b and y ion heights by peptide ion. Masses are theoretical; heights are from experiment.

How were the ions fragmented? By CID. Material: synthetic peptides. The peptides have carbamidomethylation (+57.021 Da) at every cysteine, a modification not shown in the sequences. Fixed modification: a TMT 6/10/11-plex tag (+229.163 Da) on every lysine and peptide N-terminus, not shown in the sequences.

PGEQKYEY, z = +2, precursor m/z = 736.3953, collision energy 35
645.858 (int. 100) = b7^2+
581.337 (int. 33) = b6^2+
513.287 (int. 20) = b3
959.504 (int. 15) = y5
499.805 (int. 13) = b5^2+
573.287 (int. 12) = y7^2+
831.445 (int. 8) = y4
641.346 (int. 6) = b4
384.244 (int. 5) = b2
1088.546 (int. 3) = y6
1145.568 (int. 3) = y7
311.124 (int. 1) = y2

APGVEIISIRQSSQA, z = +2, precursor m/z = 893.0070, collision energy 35
1484.807 (int. 100) = y14
848.483 (int. 41) = b14^2+
876.453 (int. 29) = y8
683.393 (int. 25) = b5
989.537 (int. 25) = y9
1102.621 (int. 25) = y10
301.207 (int. 24) = b1
796.477 (int. 18) = b6
1231.664 (int. 18) = y11
676.337 (int. 14) = y6
909.561 (int. 14) = b7
742.907 (int. 11) = y14^2+
633.393 (int. 10) = b10^2+
789.421 (int. 10) = y7
554.350 (int. 8) = b4
784.454 (int. 7) = b13^2+
996.593 (int. 7) = b8
697.422 (int. 6) = b11^2+
740.938 (int. 5) = b12^2+
1387.754 (int. 5) = y13
455.282 (int. 4) = b3
1330.733 (int. 3) = y12
398.260 (int. 2) = b2
616.336 (int. 2) = y11^2+
1109.677 (int. 2) = b9
520.236 (int. 1) = y5
665.870 (int. 1) = y12^2+
1265.778 (int. 1) = b10

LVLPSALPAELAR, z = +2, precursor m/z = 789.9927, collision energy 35
1024.579 (int. 100) = y10
555.407 (int. 58) = b3
442.323 (int. 46) = b2
1137.663 (int. 29) = y11
1236.731 (int. 24) = y12
343.254 (int. 23) = b1
923.613 (int. 18) = b7
656.373 (int. 9) = y6
769.457 (int. 6) = y7
810.529 (int. 6) = b6
359.240 (int. 5) = y3
927.526 (int. 5) = y9
1220.745 (int. 5) = b10
840.494 (int. 3) = y8
739.492 (int. 2) = b5
1404.866 (int. 2) = b12
1091.703 (int. 1) = b9
1333.829 (int. 1) = b11

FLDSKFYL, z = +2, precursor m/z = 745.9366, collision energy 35
605.350 (int. 100) = b3
886.524 (int. 90) = y5
680.389 (int. 84) = b7^2+
598.858 (int. 51) = b6^2+
525.323 (int. 20) = b5^2+
1001.551 (int. 17) = y6
1114.635 (int. 17) = y7
377.239 (int. 14) = b1
490.323 (int. 11) = b2
501.279 (int. 10) = y6^2+
692.382 (int. 5) = b4
799.492 (int. 3) = y4
557.821 (int. 2) = y7^2+

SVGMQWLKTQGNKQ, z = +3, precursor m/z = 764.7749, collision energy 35
694.910 (int. 100) = b8^2+
1031.555 (int. 69) = b7
939.027 (int. 62) = y12^2+
675.399 (int. 56) = y4
904.505 (int. 54) = y6
809.463 (int. 52) = b10^2+
631.385 (int. 43) = y7^2+
732.391 (int. 43) = b5
988.561 (int. 38) = y13^2+
894.995 (int. 28) = b12^2+
745.434 (int. 27) = b9^2+
837.974 (int. 23) = b11^2+
918.471 (int. 23) = b6
780.967 (int. 22) = y9^2+
687.927 (int. 21) = y8^2+
803.457 (int. 19) = y5
604.333 (int. 17) = b4
910.516 (int. 16) = y11^2+
317.202 (int. 14) = b1
473.292 (int. 14) = b3
618.377 (int. 14) = y3
416.271 (int. 11) = b2
504.334 (int. 11) = y2
844.996 (int. 11) = y10^2+
1261.763 (int. 11) = y7
1073.624 (int. 6) = b13^2+
1388.812 (int. 6) = b8
1374.847 (int. 2) = y8
1617.919 (int. 2) = b10
1560.926 (int. 1) = y9